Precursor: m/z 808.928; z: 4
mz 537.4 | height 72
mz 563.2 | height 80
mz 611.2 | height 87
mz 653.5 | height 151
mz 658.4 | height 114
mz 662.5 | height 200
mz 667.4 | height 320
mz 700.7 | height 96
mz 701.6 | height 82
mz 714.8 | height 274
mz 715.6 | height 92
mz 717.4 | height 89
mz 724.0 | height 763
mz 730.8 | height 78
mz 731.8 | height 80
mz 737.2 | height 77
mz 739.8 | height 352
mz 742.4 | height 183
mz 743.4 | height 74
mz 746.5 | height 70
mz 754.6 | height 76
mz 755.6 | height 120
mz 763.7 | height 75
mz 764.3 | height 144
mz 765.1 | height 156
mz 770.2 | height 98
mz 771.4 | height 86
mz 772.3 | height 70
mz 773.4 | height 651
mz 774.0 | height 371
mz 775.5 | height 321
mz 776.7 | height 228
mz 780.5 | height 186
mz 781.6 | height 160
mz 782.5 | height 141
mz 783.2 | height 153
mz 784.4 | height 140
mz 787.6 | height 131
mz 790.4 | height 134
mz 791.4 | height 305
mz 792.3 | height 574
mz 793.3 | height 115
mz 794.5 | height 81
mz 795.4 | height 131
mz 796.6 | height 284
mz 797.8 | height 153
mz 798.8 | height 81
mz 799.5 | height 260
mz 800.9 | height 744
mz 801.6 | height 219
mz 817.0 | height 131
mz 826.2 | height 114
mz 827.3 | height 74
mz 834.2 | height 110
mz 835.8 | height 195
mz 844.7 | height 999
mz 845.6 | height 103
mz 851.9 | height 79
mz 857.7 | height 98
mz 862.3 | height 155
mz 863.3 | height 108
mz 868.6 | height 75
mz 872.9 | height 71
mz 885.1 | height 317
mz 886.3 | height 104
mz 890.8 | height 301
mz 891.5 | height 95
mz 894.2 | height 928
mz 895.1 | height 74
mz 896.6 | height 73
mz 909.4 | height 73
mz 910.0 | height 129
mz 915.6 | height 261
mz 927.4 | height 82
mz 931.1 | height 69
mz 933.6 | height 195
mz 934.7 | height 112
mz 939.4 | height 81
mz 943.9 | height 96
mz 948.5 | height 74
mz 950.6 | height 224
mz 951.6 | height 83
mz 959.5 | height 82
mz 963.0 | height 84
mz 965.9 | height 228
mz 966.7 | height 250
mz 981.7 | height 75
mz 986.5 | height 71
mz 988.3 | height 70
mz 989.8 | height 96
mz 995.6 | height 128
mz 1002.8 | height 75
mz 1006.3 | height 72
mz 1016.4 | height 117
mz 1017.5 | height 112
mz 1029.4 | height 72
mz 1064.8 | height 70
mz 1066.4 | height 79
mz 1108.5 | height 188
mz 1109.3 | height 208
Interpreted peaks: 662.5 (y7), 775.5 (y8), 800.9 (y16²⁺), 844.7 (y17²⁺), 894.2 (y18²⁺), 950.6 (y19²⁺), 1064.8 (y21²⁺), 791.4 (b7), 667.4 (b12²⁺), 724.0 (b13²⁺), 817.0 (b15²⁺), 773.4 (b14²⁺ or b7-H2O)
Hits: {"TVLEYANTGRDLLVSPPSTENSLLNSGGSLK": "90%"}
Intensity explained: 32% | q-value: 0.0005 | Order not shown by the fragments: T1-N7, T8-R10, D11-L12, P16-L23, N25-K31

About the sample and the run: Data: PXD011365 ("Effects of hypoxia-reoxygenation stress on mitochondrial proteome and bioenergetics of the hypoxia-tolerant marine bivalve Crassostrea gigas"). Taxonomy: Magallana gigas. Conditions of this sample: material: gill mitochondria. Digestion enzyme: trypsin. The technique used to fragment the peptides was CID. MS2 resolution: low (0.5 m/z tolerance).